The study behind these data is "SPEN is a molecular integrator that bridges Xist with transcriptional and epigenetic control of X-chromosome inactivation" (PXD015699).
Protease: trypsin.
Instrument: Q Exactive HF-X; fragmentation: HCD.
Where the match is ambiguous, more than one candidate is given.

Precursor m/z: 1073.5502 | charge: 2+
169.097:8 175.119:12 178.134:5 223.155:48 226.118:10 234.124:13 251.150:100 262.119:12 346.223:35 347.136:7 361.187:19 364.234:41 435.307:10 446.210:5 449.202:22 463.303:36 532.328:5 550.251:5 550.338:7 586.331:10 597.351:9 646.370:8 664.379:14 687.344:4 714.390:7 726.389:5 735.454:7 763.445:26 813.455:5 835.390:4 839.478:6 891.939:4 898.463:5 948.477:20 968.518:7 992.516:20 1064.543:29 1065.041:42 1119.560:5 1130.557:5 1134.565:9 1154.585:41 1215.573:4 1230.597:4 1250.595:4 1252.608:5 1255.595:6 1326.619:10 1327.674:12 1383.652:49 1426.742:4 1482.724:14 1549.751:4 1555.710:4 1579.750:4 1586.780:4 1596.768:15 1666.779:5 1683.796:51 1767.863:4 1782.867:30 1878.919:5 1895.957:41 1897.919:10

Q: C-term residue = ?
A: K (lysine).

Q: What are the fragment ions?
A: y(4) at 597.351, y(5) +E at 726.389, y(6) +I at 839.478, y(7) +E at 968.518, y(9) +GE at 1154.585, y(12) +GGD at 1383.652, y(13) +V at 1482.724, y(14) +N at 1596.768, y(15) +S at 1683.796, y(16) +V at 1782.867, y(16)^2+ at 891.939, y(17) +L at 1895.957, y(17)^2+ at 948.477, b(2) +HL at 251.150, b(3) +L at 364.234, b(4) +V at 463.303, b(5) +S at 550.338, b(6) +N at 664.379, b(7) +V at 763.445, b(10) +GGD at 992.516, b(15) at 1549.751, y(14)-17 at 1579.750, y(15)-17 at 1666.779, y(17)-17 at 1878.919, b(3)-18 at 346.223, b(5)-18 at 532.328, b(6)-18 at 646.370, a(2) at 223.155, a(4) at 435.307, a(7) at 735.454, precursor-18^2+ at 1064.543, precursor-17^2+ at 1065.041

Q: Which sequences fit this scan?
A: HLLVSNVGGDGEEIERFFK (confidence 0.99)

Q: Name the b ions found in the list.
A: b2, b3, b4, b5, b6, b7, b10 and b15.

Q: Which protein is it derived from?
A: Nuclear pore complex protein Nup155 (Nup155, Q99P88), residues 522 to 540.